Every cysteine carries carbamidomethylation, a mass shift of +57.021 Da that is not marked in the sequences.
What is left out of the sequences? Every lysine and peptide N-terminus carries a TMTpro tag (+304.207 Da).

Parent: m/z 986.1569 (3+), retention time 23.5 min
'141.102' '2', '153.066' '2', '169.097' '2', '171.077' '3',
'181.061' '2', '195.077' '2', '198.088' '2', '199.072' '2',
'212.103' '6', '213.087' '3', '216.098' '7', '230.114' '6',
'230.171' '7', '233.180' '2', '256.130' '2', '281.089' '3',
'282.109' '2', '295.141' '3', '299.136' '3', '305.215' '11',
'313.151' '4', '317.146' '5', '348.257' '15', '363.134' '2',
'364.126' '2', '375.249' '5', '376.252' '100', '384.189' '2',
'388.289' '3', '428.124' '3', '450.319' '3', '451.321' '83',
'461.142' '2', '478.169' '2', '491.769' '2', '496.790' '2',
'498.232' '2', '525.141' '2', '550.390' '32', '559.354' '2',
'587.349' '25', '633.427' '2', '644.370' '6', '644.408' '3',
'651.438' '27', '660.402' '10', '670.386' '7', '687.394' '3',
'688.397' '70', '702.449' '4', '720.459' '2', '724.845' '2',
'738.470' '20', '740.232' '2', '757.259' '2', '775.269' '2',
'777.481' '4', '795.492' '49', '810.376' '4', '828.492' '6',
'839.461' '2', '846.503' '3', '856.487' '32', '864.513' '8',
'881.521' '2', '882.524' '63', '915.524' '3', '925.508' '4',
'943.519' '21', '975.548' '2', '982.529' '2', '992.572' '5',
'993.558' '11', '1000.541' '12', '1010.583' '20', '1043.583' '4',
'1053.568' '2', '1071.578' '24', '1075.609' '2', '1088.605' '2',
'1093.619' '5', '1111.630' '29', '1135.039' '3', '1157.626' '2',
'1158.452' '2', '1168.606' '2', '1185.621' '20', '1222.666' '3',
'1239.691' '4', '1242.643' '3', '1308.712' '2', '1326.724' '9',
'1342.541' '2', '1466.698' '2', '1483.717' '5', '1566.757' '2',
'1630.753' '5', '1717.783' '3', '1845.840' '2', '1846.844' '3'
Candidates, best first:
#1 APNTPASGANGDGS[Dehydrated]M[Oxidation]SQTQSGSTVK 50%
#2 APNTPASGANGD[Dehydrated]GSM[Oxidation]SQTQSGSTVK 35%
#3 anything else 15%
Positional isomers that this scan does not fully resolve.
Assignments under the best match: 451.321: y(1) | 550.390: y(2) | 651.438: y(3) | 738.470: y(4) | 795.492: y(5) | 882.524: y(6) | 1010.583: y(7) | 1111.630: y(8) | 1239.691: y(9) | 1326.724: y(10) | 1135.039: y(21)²⁺ | 376.252: b(1) | 587.349: b(3) | 688.397: b(4) | 856.487: b(6) | 943.519: b(7) | 1000.541: b(8) | 1071.578: b(9) | 1185.621: b(10) | 1242.643: b(11) | 1483.717: b(14) | 1630.753: b(15) | 1717.783: b(16) | 1845.840: b(17) | 633.427: y(3)-H2O | 720.459: y(4)-H2O | 777.481: y(5)-H2O | 864.513: y(6)-H2O | 992.572: y(7)-H2O | 993.558: y(7)-NH3 | 496.790: y(7)-H2O²⁺ | 1093.619: y(8)-H2O | 1222.666: y(9)-NH3 | 1308.712: y(10)-H2O | 670.386: b(4)-H2O | 839.461: b(6)-NH3 | 925.508: b(7)-H2O | 982.529: b(8)-H2O | 1053.568: b(9)-H2O | 1466.698: b(14)-NH3 | 1566.757: b(15)-CH4SO | 348.257: a(1) | 559.354: a(3) | 660.402: a(4) | 828.492: a(6) | 915.524: a(7) | 1043.583: a(9) | 1157.626: a(10) | 141.102: int PA-CO | 169.097: int PA | 198.088: int NT-H2O | 212.103: int PN | 216.098: int NT | 230.114: int QT | 256.130: int PAS | 295.141: int PNT-H2O | 299.136: int SQT-H2O | 313.151: int PNT | 317.146: int SQT | 363.134: int M[Oxidation]SQ | 384.189: int NTPA | 498.232: int PASGAN | 305.215: intact tag | 1846.844: b(17) M+1

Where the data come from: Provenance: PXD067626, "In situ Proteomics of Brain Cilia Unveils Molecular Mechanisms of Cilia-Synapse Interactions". Species sampled: Mus musculus. Experimental condition: extract: streptavidin-enriched biotinylated proteins; fraction: fraction 5. Protease: trypsin. Frag. method: HCD.